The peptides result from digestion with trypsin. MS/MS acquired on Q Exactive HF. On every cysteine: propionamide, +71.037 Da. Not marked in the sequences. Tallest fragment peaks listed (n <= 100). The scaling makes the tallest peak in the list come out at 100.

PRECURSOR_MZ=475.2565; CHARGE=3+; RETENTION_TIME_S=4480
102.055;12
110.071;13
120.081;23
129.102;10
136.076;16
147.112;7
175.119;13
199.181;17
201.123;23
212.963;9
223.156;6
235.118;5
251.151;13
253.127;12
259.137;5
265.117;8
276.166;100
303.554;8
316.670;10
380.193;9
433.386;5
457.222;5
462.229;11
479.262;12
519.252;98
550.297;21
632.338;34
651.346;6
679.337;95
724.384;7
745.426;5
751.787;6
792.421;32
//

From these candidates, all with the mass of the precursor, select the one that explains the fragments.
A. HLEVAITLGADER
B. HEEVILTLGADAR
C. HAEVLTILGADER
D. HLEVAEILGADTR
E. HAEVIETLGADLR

D

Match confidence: 0.99
Interpreted peaks: {"E immonium": 102.055, "H immonium": 110.071, "y1": 175.119, "a2": 223.156, "b2": 251.151, "y2-NH3": 259.137, "y2": 276.166, "y6 2+": 316.670, "b3": 380.193, "y4": 462.229, "b4": 479.262, "y5": 519.252, "b5": 550.297, "y6": 632.338, "a6": 651.346, "b6": 679.337, "y7": 745.426, "b7": 792.421}